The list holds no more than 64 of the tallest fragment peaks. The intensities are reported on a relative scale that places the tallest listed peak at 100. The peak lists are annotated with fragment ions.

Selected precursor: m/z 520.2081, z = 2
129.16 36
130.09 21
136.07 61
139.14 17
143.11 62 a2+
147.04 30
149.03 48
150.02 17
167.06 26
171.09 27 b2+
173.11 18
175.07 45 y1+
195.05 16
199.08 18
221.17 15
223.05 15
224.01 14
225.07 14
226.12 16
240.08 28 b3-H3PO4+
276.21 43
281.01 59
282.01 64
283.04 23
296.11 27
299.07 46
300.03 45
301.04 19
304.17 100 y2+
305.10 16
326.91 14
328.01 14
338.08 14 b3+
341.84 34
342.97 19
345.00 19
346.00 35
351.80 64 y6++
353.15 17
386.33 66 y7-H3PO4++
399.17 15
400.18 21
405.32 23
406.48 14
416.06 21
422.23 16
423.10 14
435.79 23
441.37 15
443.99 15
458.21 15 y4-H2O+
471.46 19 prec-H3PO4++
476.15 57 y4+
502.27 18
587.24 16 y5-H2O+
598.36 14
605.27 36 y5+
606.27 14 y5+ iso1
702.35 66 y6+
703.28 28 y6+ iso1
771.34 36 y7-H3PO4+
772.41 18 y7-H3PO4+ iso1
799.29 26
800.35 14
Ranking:
1) AVS[+79.9663]PEGDER	99%
Modifications: phosphorylation on S3; Elemental formula: C38H63N12O20P; Protein match: Rho GTPase-activating protein 32 (Arhgap32, Q811P8); Location: 1821-1829; Observed mass: 1038.402 Da

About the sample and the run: Organism: Mus musculus. These spectra were measured on Orbitrap Fusion Lumos. Expect fragment mass errors of up to 0.5 m/z.